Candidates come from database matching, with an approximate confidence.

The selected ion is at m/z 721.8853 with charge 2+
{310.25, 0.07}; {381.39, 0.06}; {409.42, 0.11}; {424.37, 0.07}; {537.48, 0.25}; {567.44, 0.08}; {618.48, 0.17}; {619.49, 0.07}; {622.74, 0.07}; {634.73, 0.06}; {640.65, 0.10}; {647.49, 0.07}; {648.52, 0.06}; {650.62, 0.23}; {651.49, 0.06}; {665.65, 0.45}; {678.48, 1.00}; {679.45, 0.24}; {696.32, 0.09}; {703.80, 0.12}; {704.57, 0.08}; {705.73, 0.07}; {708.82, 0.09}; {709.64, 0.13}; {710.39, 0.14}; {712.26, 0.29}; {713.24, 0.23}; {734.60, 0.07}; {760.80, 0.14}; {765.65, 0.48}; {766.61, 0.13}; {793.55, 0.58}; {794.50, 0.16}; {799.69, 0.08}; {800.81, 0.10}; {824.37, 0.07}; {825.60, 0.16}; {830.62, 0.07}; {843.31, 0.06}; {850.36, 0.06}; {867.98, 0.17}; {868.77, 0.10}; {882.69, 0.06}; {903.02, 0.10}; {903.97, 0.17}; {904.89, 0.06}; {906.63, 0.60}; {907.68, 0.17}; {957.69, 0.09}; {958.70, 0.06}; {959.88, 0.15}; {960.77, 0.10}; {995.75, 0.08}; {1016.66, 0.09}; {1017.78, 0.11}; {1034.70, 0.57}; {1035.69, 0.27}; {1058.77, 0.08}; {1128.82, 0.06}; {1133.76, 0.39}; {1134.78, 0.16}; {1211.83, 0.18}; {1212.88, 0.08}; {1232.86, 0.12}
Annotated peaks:
  310.25 b(3)
  381.39 a(4)
  409.42 b(4)
  537.48 b(5)
  567.44 y(10)++
  650.62 b(6)
  651.49 b(6) isotope
  665.65 y(12)++
  678.48 y(6)
  679.45 y(6) isotope
  765.65 b(7)
  766.61 b(7) isotope
  793.55 y(7)
  794.50 y(7) isotope
  906.63 y(8)
  907.68 y(8) isotope
  1016.66 y(9)-H2O
  1034.70 y(9)
  1035.69 y(9) isotope
  1133.76 y(10)
  1134.78 y(10) isotope
  1211.83 b(11)
  1212.88 b(11) isotope
  1232.86 y(11)
ID: LPVVQIDPSFDGR (prob. 99%)
Bond coverage: 8 of 12; Observed mass: 1441.756 Da; Residues the ladder does not order: P8-D11, G12-R13

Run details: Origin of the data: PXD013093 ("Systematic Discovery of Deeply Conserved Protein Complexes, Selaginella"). The sample was prepared from Selaginella moellendorffii. Experimental condition: run type: fraction series; material: green tissue; extract: native protein extract, size exclusion chromatography; fraction: SEC fraction 05. Proteins were subjected to digestion with trypsin. The peptides were measured on Orbitrap Fusion Lumos. Fragment m/z values are accurate only to about 0.5.